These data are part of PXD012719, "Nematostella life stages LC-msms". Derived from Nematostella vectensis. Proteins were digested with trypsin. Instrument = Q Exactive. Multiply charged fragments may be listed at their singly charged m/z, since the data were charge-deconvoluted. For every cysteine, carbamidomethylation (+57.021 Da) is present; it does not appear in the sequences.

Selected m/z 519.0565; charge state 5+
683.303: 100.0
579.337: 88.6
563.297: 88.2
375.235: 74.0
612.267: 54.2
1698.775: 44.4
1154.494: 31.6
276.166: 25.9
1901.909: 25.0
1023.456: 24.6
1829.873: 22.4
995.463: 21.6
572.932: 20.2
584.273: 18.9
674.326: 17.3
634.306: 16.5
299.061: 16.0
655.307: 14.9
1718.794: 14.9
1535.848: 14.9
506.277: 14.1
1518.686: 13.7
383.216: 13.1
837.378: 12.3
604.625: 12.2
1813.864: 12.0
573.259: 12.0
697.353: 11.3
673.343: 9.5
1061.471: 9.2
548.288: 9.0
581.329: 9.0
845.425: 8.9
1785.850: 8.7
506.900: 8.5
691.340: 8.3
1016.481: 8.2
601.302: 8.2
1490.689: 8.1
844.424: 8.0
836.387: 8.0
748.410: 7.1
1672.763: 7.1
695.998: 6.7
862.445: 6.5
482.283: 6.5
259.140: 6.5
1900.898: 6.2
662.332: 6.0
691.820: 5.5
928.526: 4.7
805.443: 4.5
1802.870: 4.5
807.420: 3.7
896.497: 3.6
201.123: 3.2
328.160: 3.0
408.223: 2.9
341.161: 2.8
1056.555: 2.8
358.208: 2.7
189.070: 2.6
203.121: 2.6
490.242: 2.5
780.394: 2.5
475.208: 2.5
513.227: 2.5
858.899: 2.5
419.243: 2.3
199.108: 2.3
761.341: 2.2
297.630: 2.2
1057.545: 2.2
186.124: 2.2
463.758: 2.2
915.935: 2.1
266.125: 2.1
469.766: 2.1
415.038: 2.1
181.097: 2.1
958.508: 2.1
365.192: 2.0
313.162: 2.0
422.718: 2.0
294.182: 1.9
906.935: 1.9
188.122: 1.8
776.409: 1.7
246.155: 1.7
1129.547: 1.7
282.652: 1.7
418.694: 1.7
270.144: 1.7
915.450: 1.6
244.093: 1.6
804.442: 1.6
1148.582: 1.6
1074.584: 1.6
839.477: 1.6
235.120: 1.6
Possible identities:
#1 RCGTHAPGWMVGAHPTLAQGMVTR (confidence 99%)
Modifications: only the fixed ones; Chemical formula: C110H175N37O30S3; Precursor mass error: -0.3 ppm; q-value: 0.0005; Neutral mass: 2590.246 Da
What each peak is: 181.097 -> internal-PT-H2O, 188.122 -> y3 2+, 189.070 -> internal-GM, 199.108 -> internal-PT, 201.123 -> internal-VT, 235.120 -> internal-HP, 259.140 -> y2-NH3, 266.125 -> internal-GAH, 276.166 -> y2, 297.630 -> b5-H2O 2+, 341.161 -> internal-PGW, 358.208 -> y3-NH3, 365.192 -> internal-VGAH, 375.235 -> y3, 475.208 -> b4, 506.277 -> y4, 506.900 -> b14 3+, 563.297 -> y5, 572.932 -> b16 3+, 584.273 -> a5, 612.267 -> b5, 634.306 -> b18 3+, 655.307 -> a6, 673.343 -> y6-H2O, 674.326 -> y6-NH3, 683.303 -> b6, 695.998 -> b20 3+, 837.378 -> b8, 858.899 -> b16 2+, 906.935 -> b17-NH3 2+, 958.508 -> y9-H2O, 995.463 -> a9, 1023.456 -> b9, 1056.555 -> y10-NH3, 1129.547 -> y22-NH3 2+, 1154.494 -> b10, 1490.689 -> a14, 1518.686 -> b14, 1698.775 -> b16-H2O, 1829.873 -> b17, 1900.898 -> b18